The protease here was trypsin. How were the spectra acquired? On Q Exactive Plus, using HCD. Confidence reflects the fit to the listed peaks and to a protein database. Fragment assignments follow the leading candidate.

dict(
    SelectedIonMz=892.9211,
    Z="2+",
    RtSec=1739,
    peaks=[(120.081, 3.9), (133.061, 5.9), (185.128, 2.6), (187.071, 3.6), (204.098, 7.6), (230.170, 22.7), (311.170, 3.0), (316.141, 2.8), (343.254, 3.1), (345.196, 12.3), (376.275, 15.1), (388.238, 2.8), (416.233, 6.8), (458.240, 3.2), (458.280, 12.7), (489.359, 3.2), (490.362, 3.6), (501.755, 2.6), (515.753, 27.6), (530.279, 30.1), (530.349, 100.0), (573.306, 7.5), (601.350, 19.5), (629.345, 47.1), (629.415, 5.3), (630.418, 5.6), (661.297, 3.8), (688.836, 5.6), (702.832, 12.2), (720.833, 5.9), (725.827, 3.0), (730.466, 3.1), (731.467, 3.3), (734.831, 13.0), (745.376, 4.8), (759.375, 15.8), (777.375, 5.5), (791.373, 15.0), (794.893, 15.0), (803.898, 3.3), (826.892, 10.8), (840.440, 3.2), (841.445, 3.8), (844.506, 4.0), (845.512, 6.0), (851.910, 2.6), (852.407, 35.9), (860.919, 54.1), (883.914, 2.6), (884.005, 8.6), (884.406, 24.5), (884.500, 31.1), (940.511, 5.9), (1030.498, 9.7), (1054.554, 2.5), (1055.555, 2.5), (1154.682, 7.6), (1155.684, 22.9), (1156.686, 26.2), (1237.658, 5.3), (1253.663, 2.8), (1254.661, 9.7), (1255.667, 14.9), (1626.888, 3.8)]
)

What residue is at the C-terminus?
N, that is, asparagine.

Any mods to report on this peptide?
Reportable modification: yes; a TMT 6/10/11-plex tag on the N-terminus and oxidation on M9.

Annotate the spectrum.
imm(F) = 120.081, y1 = 133.061, y2-NH3 = 187.071, y2 = 204.098, intact tag = 230.170, b1 = 343.254, b2 = 458.280, b7^2 = 515.753, b3 = 573.306, b10^2 = 661.297, b11-H2O^2 = 725.827, b11^2 = 734.831, b12^2 = 791.373, b13^2 = 826.892, parent-CH4SO^2 = 860.919, parent-H2O^2 = 883.914, parent-NH3^2 = 884.406, b7 = 1030.498

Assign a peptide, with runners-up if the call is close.
- [+229.1629]-LDDRGEDGM[+15.9949]SFIAN - 0.99

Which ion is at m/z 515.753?
Identity of m/z 515.753: b7^2 - the first 7 residues (LDDRGED), charge 2+.

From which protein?
Transaldolase (E8L03_20695, A0ABX6NLS1), residues 169 to 182; number of other genes with the same peptide: 1.

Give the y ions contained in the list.
y1 and y2.